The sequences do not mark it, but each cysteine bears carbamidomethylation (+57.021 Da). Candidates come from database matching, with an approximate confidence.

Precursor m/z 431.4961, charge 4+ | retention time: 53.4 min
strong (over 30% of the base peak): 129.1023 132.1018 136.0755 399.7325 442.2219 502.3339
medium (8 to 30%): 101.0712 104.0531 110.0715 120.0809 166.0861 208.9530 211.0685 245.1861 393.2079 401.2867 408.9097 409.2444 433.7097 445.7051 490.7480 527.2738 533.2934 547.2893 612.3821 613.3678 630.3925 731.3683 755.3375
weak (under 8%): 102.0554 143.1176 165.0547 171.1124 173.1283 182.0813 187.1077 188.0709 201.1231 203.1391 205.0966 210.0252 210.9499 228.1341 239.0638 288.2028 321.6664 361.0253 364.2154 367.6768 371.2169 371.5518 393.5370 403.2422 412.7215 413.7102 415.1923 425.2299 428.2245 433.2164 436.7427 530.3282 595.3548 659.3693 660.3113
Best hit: KNNRPSEGPLQTRLL [0.99]
Calculated mass: 1721.9537 Da | Share of listed intensity explained: 41% | Bond coverage: 8 of 14 | Protein: Clathrin heavy chain 1 (CLTC, Q00610) | Position in protein: 571-585 | Organism: Homo sapiens
Peak labels: y1 +L = 132.10; y2 +L = 245.19; y3 +R = 401.29; y4 +T = 502.33; y5 +Q = 630.39; b7++ = 413.71; b8++ +G = 442.22; b9++ +P = 490.75; b10++ +L = 547.29; y5-H2O = 612.38; y5-NH3 = 613.37; b8-H2O++ = 433.22; b8-NH3++ = 433.71; immonium Q = 101.07; immonium E = 102.06

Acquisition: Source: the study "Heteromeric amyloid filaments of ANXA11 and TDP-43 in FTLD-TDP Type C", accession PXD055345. The sample comes from Homo sapiens. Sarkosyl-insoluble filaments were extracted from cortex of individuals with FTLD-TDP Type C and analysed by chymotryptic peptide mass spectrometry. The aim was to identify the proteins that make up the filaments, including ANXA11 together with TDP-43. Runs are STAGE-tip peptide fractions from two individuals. Recorded for this sample: material: prefrontal cortex, sarkosyl-insoluble filament extract; clinical group: FTLD-TDP type C; extract: sarkosyl-insoluble, chymotrypsin digest; fraction: 1. Proteins were digested with chymotrypsin. Instrument and fragmentation method: Q Exactive Plus, HCD.